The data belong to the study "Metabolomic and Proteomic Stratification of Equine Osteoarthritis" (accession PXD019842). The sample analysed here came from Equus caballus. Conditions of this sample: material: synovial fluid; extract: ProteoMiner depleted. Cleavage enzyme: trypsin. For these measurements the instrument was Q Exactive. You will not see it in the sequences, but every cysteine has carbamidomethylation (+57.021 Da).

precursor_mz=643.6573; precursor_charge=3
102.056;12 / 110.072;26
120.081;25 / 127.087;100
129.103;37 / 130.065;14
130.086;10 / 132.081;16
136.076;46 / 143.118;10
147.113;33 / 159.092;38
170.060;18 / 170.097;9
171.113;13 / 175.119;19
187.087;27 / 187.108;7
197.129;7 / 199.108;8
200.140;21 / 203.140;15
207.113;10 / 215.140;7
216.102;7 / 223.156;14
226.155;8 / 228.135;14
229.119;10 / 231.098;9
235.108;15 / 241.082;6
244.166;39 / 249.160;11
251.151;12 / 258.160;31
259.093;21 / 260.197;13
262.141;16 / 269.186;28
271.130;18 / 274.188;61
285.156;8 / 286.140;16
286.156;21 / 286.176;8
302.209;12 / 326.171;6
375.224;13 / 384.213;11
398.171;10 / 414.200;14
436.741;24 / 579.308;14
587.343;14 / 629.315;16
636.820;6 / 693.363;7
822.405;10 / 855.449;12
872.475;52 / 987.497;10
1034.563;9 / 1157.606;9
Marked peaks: 102.06 -> Imm-E, 120.08 -> Imm-F, 129.10 -> y1-H2O, 130.09 -> y1-NH3, 147.11 -> y1, 159.09 -> Imm-W, 226.16 -> y2-H2O, 244.17 -> y2, 258.16 -> a2, 286.14 -> int. LDG, 286.16 -> b2, 326.17 -> int. LDP, 436.74 -> y7²⁺, 579.31 -> y10²⁺, 629.32 -> int. PNRFN, 636.82 -> y11²⁺, 693.36 -> y12²⁺, 822.41 -> y14²⁺, 855.45 -> y7-NH3, 872.48 -> y7, 987.50 -> y8, 1157.61 -> y10
Candidate peptides:
1) VWEELDGLDPNRFNPK - 0.98
Formula: C87H129N23O27
Calculated mass: 1927.9428 Da
Mass error: +3.8 ppm
Intensity explained: 37%
Bond coverage: 8 of 15
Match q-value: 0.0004
Species: Equus caballus
Precursor neutral mass: 1927.950 Da
Termini: one end was not made by the enzyme
Stretches of unproven order: V1-W2, G7-L8, P10-N14